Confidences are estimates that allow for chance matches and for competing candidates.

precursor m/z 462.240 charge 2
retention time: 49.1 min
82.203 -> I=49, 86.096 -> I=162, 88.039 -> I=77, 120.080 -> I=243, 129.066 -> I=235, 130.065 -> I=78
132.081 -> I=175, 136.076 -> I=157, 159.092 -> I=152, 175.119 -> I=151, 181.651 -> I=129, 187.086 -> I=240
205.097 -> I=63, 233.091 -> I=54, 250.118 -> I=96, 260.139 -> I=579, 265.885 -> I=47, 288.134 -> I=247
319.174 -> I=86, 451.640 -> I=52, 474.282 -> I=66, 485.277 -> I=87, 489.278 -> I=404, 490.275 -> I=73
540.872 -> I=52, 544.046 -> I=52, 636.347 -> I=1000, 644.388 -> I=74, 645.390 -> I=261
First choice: TWFGLSGR
Assignment confidence: good, 95%
Lower-ranked matches: none found
Elemental formula: C43H62N12O11
Theoretical neutral mass: 922.4661 Da
Share of listed intensity explained: 60%
Bonds covered: 4 of 7
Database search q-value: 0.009
Residues the ladder does not order: T1-W2, G4-L5, S6-G7
Marked peaks: 86.10 imm L/I, 120.08 imm F, 159.09 imm W, 175.12 y1, 205.10 internal FG, 260.14 a2, 288.13 b2, 319.17 y3, 489.28 y5, 636.35 y6

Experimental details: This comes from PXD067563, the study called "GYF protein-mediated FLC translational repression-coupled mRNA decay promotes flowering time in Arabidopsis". The sample was taken from Arabidopsis thaliana. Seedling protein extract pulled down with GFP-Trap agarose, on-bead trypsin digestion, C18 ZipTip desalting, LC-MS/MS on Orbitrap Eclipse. Conditions of this sample: material: seedlings; time: 1 week old; genotype: gyf-1 complemented with pGYF1-GYF1-GFP; treatment: GFP-Trap pull-down; extract: GFP-Trap immunoprecipitate, on-bead digest. The enzyme used for digestion was trypsin. Data were collected with HCD fragmentation on Orbitrap Eclipse.